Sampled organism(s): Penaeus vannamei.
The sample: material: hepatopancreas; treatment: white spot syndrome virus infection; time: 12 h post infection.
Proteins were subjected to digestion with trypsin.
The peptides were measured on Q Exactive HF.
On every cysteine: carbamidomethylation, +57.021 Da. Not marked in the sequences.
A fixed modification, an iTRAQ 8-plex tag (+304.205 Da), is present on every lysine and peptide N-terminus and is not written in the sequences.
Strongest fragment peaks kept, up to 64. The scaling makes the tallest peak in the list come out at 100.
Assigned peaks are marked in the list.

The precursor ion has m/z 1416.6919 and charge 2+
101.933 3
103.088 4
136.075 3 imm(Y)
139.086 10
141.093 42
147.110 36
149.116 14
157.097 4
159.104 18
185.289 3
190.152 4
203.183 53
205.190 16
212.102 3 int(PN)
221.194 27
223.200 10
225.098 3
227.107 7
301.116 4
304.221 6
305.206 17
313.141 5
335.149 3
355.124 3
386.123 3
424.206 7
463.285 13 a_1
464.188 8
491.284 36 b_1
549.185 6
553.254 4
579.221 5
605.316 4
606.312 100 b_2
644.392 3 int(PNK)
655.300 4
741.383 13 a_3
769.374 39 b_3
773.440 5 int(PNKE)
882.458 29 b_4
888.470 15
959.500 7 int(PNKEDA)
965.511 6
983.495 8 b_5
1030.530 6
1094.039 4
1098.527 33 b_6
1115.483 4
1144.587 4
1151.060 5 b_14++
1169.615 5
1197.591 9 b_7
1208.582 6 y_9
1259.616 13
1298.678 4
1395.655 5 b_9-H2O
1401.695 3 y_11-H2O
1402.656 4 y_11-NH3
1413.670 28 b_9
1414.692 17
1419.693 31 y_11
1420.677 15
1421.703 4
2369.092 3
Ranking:
* WDYITDVTDPNKEDAANDAA, probability 0.99
Chemical formula: C109[13C]14H186N30[15N]2O44; Calculated mass: 2831.3711 Da; Share of listed intensity explained: 47%; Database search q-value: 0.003; Protein match: Angiotensin-converting enzyme (C7M84_002895, A0A3R7PPB7); Residues: 20-39; Protein's organism: Penaeus vannamei